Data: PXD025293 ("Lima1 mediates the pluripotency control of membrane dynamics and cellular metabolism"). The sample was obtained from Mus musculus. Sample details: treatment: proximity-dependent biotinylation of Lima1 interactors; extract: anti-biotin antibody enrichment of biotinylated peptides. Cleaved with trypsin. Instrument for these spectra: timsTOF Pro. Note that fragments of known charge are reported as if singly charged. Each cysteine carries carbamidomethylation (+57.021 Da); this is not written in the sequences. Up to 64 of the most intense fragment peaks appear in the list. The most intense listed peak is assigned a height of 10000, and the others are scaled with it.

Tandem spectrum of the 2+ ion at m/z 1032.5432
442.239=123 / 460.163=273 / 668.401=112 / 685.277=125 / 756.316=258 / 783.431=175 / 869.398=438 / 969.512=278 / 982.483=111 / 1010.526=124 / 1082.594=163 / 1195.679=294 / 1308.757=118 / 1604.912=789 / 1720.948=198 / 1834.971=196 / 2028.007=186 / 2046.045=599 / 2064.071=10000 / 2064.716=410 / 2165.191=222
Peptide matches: {"TQDDPQAIIIWDILTGHK": "99%"}
Chemical formula: C93H146N24O29 | Backbone bonds with an ion: 10 of 17 | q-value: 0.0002 | Taxon: Mus musculus | Observed mass: 2063.072 Da | Specificity: one end was not made by the enzyme | Residues the ladder does not order: T1-Q2, P5-Q6, T15-K18
Labelled peaks:
442.239,y4
460.163,b4
668.401,y6
685.277,b6
756.316,b7
783.431,y7
869.398,b8
969.512,y8
982.483,b9
1082.594,y9
1195.679,y10
1308.757,y11
1604.912,y14
1834.971,y16
2064.071,precursor